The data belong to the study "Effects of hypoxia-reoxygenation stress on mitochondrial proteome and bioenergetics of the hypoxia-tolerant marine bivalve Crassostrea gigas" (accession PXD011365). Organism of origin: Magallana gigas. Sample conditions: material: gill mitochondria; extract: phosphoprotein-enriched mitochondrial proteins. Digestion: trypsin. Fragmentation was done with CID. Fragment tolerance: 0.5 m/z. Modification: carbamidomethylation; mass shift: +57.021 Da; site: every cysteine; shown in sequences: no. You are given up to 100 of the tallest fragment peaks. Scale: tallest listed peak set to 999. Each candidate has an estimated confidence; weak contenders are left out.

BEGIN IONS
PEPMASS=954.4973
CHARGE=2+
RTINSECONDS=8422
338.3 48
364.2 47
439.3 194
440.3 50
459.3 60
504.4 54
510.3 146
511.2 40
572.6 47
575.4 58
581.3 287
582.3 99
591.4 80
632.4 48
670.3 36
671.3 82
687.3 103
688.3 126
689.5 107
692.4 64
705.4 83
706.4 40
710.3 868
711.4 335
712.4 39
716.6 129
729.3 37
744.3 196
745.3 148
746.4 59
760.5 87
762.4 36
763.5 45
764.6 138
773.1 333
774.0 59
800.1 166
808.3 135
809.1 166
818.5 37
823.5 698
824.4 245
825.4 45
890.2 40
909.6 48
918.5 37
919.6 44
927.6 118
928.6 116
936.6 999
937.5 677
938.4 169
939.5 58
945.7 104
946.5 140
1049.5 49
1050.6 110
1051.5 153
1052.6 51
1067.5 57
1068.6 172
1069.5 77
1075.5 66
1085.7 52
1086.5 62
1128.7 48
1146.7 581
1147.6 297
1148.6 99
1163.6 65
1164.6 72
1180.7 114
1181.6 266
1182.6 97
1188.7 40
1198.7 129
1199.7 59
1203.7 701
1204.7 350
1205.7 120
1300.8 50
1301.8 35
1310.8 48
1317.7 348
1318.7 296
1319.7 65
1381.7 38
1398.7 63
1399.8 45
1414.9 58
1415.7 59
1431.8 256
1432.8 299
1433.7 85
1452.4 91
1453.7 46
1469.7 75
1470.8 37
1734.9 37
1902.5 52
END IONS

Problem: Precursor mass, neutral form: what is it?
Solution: That works out to 1906.980 Da: (m/z − 1.00728) × 2.

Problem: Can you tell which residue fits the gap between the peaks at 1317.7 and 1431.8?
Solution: A gap of 114.1 fits asparagine (N), residue mass 114.0.

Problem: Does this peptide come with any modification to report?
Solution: Nope.

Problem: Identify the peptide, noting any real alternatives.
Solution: EYALNNGPILIEAATYR (firm)

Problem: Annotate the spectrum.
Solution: 338.3 -> y2, 364.2 -> b3, 439.3 -> y3, 440.3 -> y3 M+1, 459.3 -> b4-H2O, 510.3 -> y4, 511.2 -> y4 M+1, 581.3 -> y5, 582.3 -> y5 M+1, 591.4 -> b5, 687.3 -> b6-H2O, 688.3 -> b6-NH3, 692.4 -> y6-H2O, 705.4 -> b6, 706.4 -> b6 M+1, 710.3 -> y6, 711.4 -> y6 M+1, 716.6 -> y13²⁺, 744.3 -> b7-H2O, 762.4 -> b7, 773.1 -> y14²⁺, 808.3 -> y15²⁺, 823.5 -> y7, 824.4 -> y7 M+1, 890.2 -> y16²⁺, 918.5 -> y8-H2O, 919.6 -> y8-NH3, 936.6 -> y8, 937.5 -> y8 M+1, 945.7 -> precursor-H2O²⁺, 1049.5 -> y9, 1067.5 -> b10-H2O, 1068.6 -> b10-NH3, 1069.5 -> b10-NH3 M+1, 1128.7 -> y10-H2O, 1146.7 -> y10, 1147.6 -> y10 M+1, 1180.7 -> b11-H2O, 1181.6 -> b11-NH3, 1182.6 -> b11-NH3 M+1, 1198.7 -> b11, 1199.7 -> b11 M+1, 1203.7 -> y11, 1204.7 -> y11 M+1, 1300.8 -> y12-NH3, 1301.8 -> y12-NH3 M+1, 1310.8 -> b12-NH3, 1317.7 -> y12, 1318.7 -> y12 M+1, 1381.7 -> b13-NH3, 1398.7 -> b13, 1399.8 -> b13 M+1, 1431.8 -> y13, 1469.7 -> b14, 1470.8 -> b14 M+1

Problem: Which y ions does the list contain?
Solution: y2, y3, y4, y5, y6, y7, y8, y9, y10, y11, y12, y13, y14, y15 and y16.

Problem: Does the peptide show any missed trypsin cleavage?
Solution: No missed cleavages.

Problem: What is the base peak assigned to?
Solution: At m/z 936.6: y8, corresponding to the last 8 residues (LIEAATYR), charge 1+.

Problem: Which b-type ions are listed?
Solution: b3, b5, b6, b7, b11, b13 and b14.